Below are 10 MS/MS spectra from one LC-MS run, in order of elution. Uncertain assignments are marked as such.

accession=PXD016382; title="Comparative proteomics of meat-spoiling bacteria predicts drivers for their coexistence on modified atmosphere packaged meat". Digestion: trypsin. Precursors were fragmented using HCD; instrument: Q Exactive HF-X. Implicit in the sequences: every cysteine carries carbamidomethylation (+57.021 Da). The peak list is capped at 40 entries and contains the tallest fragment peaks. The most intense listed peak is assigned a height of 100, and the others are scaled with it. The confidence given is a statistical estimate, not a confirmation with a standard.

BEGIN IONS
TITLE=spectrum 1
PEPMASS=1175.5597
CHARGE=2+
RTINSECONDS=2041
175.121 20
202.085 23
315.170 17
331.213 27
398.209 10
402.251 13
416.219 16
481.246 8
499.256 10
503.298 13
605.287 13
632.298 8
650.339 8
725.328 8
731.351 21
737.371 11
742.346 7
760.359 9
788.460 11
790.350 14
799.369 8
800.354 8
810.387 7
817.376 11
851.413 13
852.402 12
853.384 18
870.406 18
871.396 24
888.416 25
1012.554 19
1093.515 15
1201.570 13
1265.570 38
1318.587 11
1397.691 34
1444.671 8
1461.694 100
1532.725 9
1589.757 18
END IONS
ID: SNLTTDQGAPVGDNQNSM(ox)TAGVR with an M+1 precursor
Probability: 0.99
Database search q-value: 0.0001
Peak labels:
y14	1461.694
y12	1265.570
y14-CH4SO	1397.691
y3	331.213
b9	888.416
b9-NH3	871.396
b2	202.085
y14^2	731.351
y1	175.121
y16	1589.757
b9-H2O	870.406
b3	315.170
b4	416.219
y10	1093.515
y5	503.298
y12-CH4SO	1201.570
y4	402.251
y8	851.413
y7	737.371
b8	817.376
b5-H2O	499.256
b4-H2O	398.209
b7	760.359
y15	1532.725
b6	632.298
b8-NH3	800.354
y14-NH3	1444.671
b8-H2O	799.369
y6	650.339
b7-H2O	742.346

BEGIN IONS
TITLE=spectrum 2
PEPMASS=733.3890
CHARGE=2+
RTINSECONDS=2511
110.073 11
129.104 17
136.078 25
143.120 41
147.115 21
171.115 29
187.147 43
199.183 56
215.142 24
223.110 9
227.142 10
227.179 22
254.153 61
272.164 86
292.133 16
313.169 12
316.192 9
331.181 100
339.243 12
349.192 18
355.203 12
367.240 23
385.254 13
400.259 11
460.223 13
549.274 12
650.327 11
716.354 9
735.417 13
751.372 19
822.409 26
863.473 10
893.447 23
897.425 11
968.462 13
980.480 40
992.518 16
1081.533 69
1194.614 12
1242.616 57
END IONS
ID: GITITSAATTAEW(ox)K
Probability: 0.90
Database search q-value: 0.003
Peak labels:
y2-H2O	331.181
b3	272.164
y10	1081.533
b3-H2O	254.153
internal IT-CO	187.147
a2	143.120
y9	980.480
b2	171.115
y7	822.409
internal IT	215.142
y8	893.447
b4-H2O	367.240
y1	147.115
y6	751.372
y2	349.192
y1-H2O	129.104
b4	385.254
y3-H2O	460.223
y11	1194.614
y4	549.274
y5	650.327
internal TIT	316.192

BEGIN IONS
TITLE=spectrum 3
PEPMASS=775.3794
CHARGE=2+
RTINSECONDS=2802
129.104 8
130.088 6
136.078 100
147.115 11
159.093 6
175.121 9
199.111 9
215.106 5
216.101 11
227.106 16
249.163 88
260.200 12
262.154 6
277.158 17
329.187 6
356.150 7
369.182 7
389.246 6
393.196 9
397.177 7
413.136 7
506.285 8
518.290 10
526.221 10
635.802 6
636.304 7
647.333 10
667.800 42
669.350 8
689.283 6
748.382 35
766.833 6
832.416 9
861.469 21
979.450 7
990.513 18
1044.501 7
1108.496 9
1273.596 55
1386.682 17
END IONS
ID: YLD(-h2o)GEEITEEELK
Probability: 0.60
Alternative assignments: YLDGE(-h2o)EITEEELK, 0.30
The peaks do not settle the modification site.
Peak labels under the best match:
Y immonium	136.078
a2	249.163
y11	1273.596
y6	748.382
y7	861.469
y8	990.513
y12	1386.682
b2	277.158
y2	260.200
y1	147.115
y5	647.333
y4	518.290
y1-H2O	129.104
internal D(-h2o)GEE	413.136
internal LD(-h2o)GE	397.177
b6	689.283
y3	389.246
y1-NH3	130.088

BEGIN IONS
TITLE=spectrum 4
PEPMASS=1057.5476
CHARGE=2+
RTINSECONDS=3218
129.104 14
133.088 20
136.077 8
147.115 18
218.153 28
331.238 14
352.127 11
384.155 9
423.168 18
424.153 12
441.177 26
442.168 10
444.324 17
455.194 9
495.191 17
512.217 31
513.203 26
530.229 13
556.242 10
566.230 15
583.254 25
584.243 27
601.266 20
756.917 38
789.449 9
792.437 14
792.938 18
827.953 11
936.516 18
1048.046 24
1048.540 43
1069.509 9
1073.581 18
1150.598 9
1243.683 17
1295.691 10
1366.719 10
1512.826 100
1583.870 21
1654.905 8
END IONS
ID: ENGSAAAPTAGLHFTEDLLAK with an M+1 precursor
Probability: 0.99
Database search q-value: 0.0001
Peak labels:
y14	1512.826
precursor-NH3^2	1048.540
y14^2	756.917
b6-H2O	512.217
y2	218.153
b7-NH3	584.243
b6-NH3	513.203
b5-H2O	441.177
b7-H2O	583.254
precursor-H2O^2	1048.046
y15	1583.870
b7	601.266
y1	147.115
y15^2 M+1	792.938
y8	936.516
y9	1073.581
y11	1243.683
y4	444.324
y15^2	792.437
y1-H2O	129.104
y3	331.238
b6	530.229
y16^2	827.953
b5-NH3	442.168
y7	789.449
y16	1654.905

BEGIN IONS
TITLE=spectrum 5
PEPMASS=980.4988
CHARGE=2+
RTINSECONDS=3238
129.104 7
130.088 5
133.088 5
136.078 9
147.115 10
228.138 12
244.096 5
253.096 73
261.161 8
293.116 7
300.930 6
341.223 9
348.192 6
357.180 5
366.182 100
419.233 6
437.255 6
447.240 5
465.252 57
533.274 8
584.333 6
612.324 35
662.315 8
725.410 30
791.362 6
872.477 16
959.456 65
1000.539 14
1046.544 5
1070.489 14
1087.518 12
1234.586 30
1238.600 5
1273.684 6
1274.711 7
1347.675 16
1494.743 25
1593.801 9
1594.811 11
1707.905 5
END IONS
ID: DHLVFLFQPAEENASGGK with an M+1 precursor
Probability: 0.99
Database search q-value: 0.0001
Peak labels:
b3	366.182
b2	253.096
y10	959.456
b4	465.252
b5	612.324
y12	1234.586
b6	725.410
y14	1494.743
b7	872.477
y13	1347.675
b8	1000.539
y11-NH3	1070.489
y11	1087.518
y15 M+1	1594.811
y1	147.115
y15	1593.801
y7	662.315
y6	533.274
y3	261.161
y1-H2O	129.104
y4	348.192
a4	437.255
y5	419.233
y8	791.362
b4-H2O	447.240
internal EN	244.096
y1-NH3	130.088

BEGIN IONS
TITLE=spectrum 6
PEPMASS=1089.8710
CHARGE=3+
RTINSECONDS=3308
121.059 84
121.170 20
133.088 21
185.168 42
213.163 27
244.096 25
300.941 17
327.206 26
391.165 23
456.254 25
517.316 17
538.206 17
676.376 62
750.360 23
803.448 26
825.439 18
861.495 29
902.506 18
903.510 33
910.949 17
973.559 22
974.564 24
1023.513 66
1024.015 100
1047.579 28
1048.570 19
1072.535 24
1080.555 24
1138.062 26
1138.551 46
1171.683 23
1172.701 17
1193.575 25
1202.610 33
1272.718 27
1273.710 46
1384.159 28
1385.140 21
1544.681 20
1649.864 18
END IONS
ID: VINEFM(ox)IQGGDPQGN(deam)GTGGESIWGKPFGVEK with an M+2 precursor
Probability: 0.90
Peak labels:
y20^2 M+1	1024.015
y20^2	1023.513
y6	676.376
a2	185.168
y8	861.495
y9	1047.579
b2	213.163
b3	327.206
internal GGE	244.096
b4	456.254
y24-NH3^2	1193.575
b6	750.360
internal NEF	391.165
y18^2	910.949
internal NEFM(ox)	538.206

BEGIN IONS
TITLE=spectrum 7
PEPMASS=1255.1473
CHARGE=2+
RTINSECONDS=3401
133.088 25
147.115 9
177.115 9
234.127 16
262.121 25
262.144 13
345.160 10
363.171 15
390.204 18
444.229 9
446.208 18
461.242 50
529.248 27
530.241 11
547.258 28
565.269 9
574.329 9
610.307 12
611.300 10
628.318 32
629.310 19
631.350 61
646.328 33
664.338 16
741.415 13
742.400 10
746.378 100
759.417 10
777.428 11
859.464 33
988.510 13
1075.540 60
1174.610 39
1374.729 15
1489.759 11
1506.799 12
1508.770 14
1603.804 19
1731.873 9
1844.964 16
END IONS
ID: unassigned

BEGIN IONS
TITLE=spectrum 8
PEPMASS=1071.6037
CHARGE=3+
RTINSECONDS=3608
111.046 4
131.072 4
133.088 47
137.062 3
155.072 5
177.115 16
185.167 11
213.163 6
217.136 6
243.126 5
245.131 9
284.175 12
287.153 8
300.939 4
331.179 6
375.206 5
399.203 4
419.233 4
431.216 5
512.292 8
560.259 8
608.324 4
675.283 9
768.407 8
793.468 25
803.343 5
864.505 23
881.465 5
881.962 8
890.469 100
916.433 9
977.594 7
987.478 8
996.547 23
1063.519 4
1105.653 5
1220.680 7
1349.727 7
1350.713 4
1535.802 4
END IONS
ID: no reliable match

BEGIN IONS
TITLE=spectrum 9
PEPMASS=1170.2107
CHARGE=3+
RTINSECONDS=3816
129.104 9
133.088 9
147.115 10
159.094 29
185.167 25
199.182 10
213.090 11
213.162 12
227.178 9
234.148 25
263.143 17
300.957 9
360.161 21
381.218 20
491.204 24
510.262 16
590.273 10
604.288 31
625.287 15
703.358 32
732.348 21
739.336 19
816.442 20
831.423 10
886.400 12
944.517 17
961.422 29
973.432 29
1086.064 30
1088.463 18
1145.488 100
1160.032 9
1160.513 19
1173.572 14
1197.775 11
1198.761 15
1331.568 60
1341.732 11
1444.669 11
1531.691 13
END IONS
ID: VIPDFMIQGGDPTGTGM(ox)GGESLWGDSFNDEFSK with an M+1 precursor
Probability: 0.85
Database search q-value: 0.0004
Peak labels:
y10	1145.488
y11	1331.568
b6	703.358
internal PDFMI	604.288
y8	973.432
W immonium	159.094
y2	234.148
a2	185.167
internal PDFM	491.204
internal PDF	360.161
internal PDFMIQ	732.348
y3	381.218
b7	816.442
y6	739.336
y9	1088.463
y4	510.262
y5	625.287
b11	1173.572
y13	1531.691
y7	886.400
b2	213.162
y12	1444.669
internal PD	213.090
y1	147.115
y1-H2O	129.104

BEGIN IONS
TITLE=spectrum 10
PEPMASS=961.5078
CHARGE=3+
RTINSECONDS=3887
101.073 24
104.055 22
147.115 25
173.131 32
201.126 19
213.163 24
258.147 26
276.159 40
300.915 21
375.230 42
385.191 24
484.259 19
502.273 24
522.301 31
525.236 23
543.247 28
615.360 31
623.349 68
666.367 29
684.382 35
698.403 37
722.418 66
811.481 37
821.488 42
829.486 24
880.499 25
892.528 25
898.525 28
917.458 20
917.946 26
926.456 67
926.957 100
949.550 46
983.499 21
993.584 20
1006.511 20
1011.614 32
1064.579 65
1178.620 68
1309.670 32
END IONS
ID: SLPFGTVLTLPATGSEMNN(deam)GAVVTFVEK with an M+2 precursor
Probability: 0.90
Peak labels:
y18^2 M+1	926.957
y5	623.349
y11	1178.620
y18^2	926.456
y6	722.418
y10	1064.579
y9	949.550
y3	375.230
y7	821.488
y2	276.159
b7-H2O	684.382
y12	1309.670
a2	173.131
internal PFGTVL	615.360
y4	522.301
internal PATGSE	543.247
y18-NH3^2	917.946
y2-H2O	258.147
y8	892.528
y1	147.115
b5	502.273
internal VL	213.163
M immonium	104.055
y18-H2O^2	917.458
b5-H2O	484.259
b2	201.126